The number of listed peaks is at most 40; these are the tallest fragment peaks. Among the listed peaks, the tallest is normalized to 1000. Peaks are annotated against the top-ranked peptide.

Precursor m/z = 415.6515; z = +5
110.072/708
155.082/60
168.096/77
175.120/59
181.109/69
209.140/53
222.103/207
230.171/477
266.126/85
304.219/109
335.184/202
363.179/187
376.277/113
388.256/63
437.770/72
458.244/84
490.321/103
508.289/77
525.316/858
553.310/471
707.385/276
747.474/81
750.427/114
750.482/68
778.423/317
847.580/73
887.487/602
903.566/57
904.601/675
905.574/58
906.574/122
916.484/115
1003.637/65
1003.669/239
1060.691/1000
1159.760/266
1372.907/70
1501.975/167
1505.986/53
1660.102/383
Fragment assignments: 376.277 = y1, 490.321 = y2, 847.580 = y3, 904.601 = y4, 1003.669 = y5, 1060.691 = y6, 1159.760 = y7, 553.310 = b2, 707.385 = b4, 778.423 = b5, 458.244 = b6²⁺, 388.256 = a1, 525.316 = a2, 750.427 = a5, 155.082 = int. PG, 266.126 = int. GAH, 363.179 = int. HPGA, 110.072 = imm(H), 230.171 = whole tag
Putative peptide: (tmt)-WHPGAHVGVGK(tmt)NK(tmt) (prob. 0.99)
Modified residues: a TMT 6/10/11-plex tag on the N-terminus, a TMT 6/10/11-plex tag on K11 and a TMT 6/10/11-plex tag on K13
Theoretical neutral mass: 2073.2204 Da
Precursor error: +0.3 ppm
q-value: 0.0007
Source protein: Large ribosomal subunit protein bL27m (MRPL27, Q9P0M9)
Species: Homo sapiens
Precursor neutral mass: 2073.221 Da
Order taken from the database: W1-H2, P3-G4

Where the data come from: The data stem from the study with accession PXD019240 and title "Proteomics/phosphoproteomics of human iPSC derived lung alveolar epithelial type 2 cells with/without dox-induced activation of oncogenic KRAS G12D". In terms of species, the sample is from Homo sapiens. Sample conditions: strain: iPSC line with NKX2-1 GFP and SFTPC tdTomato reporters; material: iPSC-derived alveolar epithelial type 2 cells; genotype: doxycycline-inducible KRAS G12D in AAVS1; extract: whole proteome; tmt mix: doxycycline vs vehicle. The proteins underwent trypsin digestion. Data acquired on Q Exactive HF-X. The peak lists were processed by MaxQuant, which moves fragments of known charge to their 1+ m/z.